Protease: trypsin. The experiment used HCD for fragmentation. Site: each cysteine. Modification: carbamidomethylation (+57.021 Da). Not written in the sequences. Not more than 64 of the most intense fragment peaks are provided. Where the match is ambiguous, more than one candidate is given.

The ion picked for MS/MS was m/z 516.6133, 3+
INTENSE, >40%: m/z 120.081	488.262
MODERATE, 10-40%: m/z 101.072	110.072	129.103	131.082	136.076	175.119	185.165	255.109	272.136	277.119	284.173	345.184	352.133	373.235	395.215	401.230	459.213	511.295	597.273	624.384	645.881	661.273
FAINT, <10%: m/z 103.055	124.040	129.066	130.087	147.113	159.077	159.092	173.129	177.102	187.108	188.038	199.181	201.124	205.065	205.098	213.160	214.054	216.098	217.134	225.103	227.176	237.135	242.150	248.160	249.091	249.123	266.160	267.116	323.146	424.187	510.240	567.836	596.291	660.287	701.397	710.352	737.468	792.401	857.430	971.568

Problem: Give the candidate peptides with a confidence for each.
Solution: SATM[+15.9949]VAAYLIQVHK
Certainty: very strong
Not ruled out: -

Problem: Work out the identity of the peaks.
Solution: 101.072: immonium Q, 110.072: immonium H, 129.103: y1-H2O, 130.087: y1-NH3, 131.082: a2, 136.076: immonium Y, 147.113: y1, 159.077: b2, 266.160: y2-H2O, 284.173: y2, 511.295: y4, 624.384: y5, 737.468: y6, 971.568: y8

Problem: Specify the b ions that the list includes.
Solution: b2.

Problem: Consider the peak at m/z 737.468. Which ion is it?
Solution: What appears at m/z 737.468 is y6, namely the last 6 residues (LIQVHK), charge 1+.

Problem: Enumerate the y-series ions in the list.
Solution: y1, y2, y4, y5, y6 and y8.